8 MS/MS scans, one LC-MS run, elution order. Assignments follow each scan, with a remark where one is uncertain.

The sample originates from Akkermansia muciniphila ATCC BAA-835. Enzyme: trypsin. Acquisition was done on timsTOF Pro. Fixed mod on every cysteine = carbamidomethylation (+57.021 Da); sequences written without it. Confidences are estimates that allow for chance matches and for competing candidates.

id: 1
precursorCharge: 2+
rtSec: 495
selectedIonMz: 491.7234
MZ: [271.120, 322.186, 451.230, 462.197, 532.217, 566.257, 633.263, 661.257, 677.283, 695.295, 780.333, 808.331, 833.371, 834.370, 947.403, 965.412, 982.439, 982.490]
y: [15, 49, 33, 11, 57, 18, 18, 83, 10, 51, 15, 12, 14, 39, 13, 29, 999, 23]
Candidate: MREDEFR 99%
Molecular formula: C40H63N13O14S; Neutral mass: 981.432 Da
Fragment annotation: 322.186 [y2] | 451.230 [y3] | 566.257 [y4] | 695.295 [y5] | 532.217 [b4] | 661.257 [b5] | 808.331 [b6] | 677.283 [y5-H2O] | 834.370 [y6-NH3] | 271.120 [b2-NH3] | 633.263 [a5] | 780.333 [a6] | 982.439 [precursor]

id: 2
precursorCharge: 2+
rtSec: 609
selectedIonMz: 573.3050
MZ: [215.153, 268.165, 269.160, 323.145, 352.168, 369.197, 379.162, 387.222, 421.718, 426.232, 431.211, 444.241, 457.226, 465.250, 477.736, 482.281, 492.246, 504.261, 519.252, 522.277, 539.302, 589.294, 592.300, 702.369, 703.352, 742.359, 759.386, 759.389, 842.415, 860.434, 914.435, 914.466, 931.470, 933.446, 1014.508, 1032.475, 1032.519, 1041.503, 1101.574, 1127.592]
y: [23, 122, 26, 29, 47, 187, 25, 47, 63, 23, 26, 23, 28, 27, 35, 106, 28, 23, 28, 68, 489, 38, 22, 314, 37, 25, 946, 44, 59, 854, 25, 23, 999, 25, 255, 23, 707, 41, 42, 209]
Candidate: ITATGYGIGHR 99%
Molecular formula: C50H80N16O15; Neutral mass: 1144.595 Da
Fragment annotation: 369.197 [y3] | 482.281 [y4] | 539.302 [y5] | 702.369 [y6] | 759.389 [y7] | 860.434 [y8] | 931.470 [y9] | 1032.519 [y10] | 387.222 [b4] | 444.241 [b5] | 352.168 [y3-NH3] | 465.250 [y4-NH3] | 522.277 [y5-NH3] | 742.359 [y7-NH3] | 842.415 [y8-H2O] | 421.718 [y8-H2O++] | 914.435 [y9-NH3] | 1014.508 [y10-H2O] | 268.165 [b3-H2O] | 426.232 [b5-H2O] | 589.294 [b6-H2O] | 379.162 [int(TGYG)]

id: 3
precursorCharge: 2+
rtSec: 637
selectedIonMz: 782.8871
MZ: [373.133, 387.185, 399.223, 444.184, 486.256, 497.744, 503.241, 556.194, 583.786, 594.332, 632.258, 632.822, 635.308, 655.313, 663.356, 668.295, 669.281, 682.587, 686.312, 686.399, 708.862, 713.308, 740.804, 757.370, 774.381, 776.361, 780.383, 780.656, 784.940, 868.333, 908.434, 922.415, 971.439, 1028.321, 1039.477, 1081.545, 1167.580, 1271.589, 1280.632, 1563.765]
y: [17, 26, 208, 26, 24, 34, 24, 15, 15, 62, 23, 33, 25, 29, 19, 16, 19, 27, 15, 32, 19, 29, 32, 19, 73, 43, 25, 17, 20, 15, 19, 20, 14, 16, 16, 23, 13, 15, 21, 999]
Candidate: DAVLSGQNADGSFRK 60%
Neutral mass: 1563.760 Da
Fragment annotation: 594.332 [y5] | 583.786 [y11++] | 399.223 [b4] | 486.256 [b5] | 971.439 [b10] | 503.241 [y9-NH3++] | 774.381 [precursor-NH3++]

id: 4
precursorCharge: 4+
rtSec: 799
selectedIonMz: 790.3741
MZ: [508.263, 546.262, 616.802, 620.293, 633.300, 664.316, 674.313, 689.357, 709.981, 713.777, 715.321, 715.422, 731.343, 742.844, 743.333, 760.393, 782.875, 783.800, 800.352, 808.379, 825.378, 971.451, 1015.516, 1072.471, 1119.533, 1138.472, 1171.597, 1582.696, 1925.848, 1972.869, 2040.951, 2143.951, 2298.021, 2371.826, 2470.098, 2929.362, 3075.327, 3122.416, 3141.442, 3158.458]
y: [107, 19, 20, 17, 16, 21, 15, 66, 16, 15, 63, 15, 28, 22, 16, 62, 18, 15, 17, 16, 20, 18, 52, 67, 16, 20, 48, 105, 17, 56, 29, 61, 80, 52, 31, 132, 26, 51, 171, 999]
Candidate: TQSAGNHVWHIDPDKGNDGNPGTAPSTAWK 60%
Neutral mass: 3157.467 Da
Fragment annotation: 689.357 [y6] | 760.393 [y7] | 1015.516 [y10] | 508.263 [y10++] | 2040.951 [y20] | 2929.362 [y28] | 1972.869 [b18] | 2143.951 [b20] | 1072.471 [b20++] | 715.321 [b20+++] | 2298.021 [b22] | 800.352 [b23+++] | 2470.098 [b24] | 3158.458 [precursor]

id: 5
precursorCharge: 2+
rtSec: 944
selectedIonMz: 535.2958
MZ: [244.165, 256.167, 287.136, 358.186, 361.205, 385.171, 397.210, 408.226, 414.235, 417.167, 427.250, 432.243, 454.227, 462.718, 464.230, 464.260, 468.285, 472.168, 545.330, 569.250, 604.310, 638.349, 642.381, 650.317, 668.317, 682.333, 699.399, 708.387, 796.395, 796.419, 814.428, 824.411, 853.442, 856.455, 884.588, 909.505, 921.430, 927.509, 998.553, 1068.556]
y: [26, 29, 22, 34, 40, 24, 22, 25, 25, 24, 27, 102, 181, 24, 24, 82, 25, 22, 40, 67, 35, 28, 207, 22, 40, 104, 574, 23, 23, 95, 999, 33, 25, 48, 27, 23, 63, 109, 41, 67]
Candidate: AAIDGPLADVK 99%
Molecular formula: C47H80N12O16; Neutral mass: 1068.577 Da
Fragment annotation: 361.205 [y3] | 432.243 [y4] | 545.330 [y5] | 642.381 [y6] | 699.399 [y7] | 814.428 [y8] | 927.509 [y9] | 464.260 [y9++] | 998.553 [y10] | 256.167 [b3] | 638.349 [b7] | 824.411 [b9] | 414.235 [y4-H2O] | 796.419 [y8-H2O] | 909.505 [y9-H2O] | 397.210 [int(PLAD)]

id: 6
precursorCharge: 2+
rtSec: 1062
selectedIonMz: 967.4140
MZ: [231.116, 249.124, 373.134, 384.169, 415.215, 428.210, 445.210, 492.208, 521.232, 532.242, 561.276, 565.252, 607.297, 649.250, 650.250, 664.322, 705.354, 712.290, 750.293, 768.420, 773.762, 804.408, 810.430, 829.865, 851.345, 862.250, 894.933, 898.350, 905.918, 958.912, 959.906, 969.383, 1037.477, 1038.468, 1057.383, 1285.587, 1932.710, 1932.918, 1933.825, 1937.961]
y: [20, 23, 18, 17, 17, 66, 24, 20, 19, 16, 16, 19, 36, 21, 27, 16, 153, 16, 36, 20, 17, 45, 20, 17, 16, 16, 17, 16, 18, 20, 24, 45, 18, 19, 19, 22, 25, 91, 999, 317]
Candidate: FEDGAETFCTAPFAEGGK 90%
Molecular formula: C85H120N20O30S; Neutral mass: 1932.813 Da
Fragment annotation: 705.354 [y7] | 1037.477 [y10] | 1285.587 [y12] | 649.250 [b6] | 750.293 [b7] | 1057.383 [b9] | 249.124 [a2] | 958.912 [precursor-NH3++] | 1933.825 [precursor]

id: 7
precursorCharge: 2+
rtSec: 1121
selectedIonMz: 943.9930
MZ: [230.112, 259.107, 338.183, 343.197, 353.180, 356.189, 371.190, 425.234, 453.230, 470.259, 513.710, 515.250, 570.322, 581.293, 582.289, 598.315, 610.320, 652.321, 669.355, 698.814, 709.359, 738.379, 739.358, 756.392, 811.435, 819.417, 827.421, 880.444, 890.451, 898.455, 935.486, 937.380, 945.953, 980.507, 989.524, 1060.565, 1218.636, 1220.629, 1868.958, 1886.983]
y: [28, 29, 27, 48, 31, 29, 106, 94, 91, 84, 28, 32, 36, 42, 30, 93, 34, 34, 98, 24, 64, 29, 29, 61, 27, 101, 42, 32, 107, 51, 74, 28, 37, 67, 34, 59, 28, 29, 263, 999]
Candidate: QELVQASAAVADTDSIIR 99%
Molecular formula: C79H135N23O30; Neutral mass: 1885.971 Da
Fragment annotation: 819.417 [y7] | 890.451 [y8] | 989.524 [y9] | 1060.565 [y10] | 1218.636 [y12] | 709.359 [y14++] | 371.190 [b3] | 470.259 [b4] | 598.315 [b5] | 669.355 [b6] | 756.392 [b7] | 827.421 [b8] | 898.455 [b9] | 353.180 [b3-H2O] | 453.230 [b4-NH3] | 581.293 [b5-NH3] | 652.321 [b6-NH3] | 738.379 [b7-H2O] | 739.358 [b7-NH3] | 880.444 [b9-H2O] | 980.507 [b10-NH3] | 230.112 [a2] | 343.197 [a3] | 570.322 [a5] | 935.486 [precursor-NH3++] | 1886.983 [precursor]

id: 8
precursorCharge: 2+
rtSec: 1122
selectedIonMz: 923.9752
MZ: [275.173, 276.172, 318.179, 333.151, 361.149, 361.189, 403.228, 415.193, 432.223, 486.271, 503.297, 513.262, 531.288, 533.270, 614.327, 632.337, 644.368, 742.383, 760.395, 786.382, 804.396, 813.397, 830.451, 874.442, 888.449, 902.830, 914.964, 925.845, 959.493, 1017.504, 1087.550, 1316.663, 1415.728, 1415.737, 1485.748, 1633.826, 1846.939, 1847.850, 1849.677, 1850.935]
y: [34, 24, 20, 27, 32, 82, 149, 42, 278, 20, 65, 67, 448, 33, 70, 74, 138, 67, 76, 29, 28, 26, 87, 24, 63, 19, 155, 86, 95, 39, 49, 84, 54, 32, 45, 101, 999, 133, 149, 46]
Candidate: VNFAVTQQEWIQQAGK 99%
Molecular formula: C83H127N23O25; Neutral mass: 1845.936 Da
Fragment annotation: 275.173 [y3] | 403.228 [y4] | 644.368 [y6] | 830.451 [y7] | 959.493 [y8] | 1087.550 [y9] | 1415.728 [y12] | 1633.826 [y14] | 874.442 [y15++] | 361.189 [b3] | 432.223 [b4] | 531.288 [b5] | 632.337 [b6] | 760.395 [b7] | 888.449 [b8] | 1017.504 [b9] | 1316.663 [b11] | 415.193 [b4-NH3] | 614.327 [b6-H2O] | 742.383 [b7-H2O] | 503.297 [a5] | 914.964 [precursor-H2O++] | 1846.939 [precursor] | 318.179 [int(FAV)]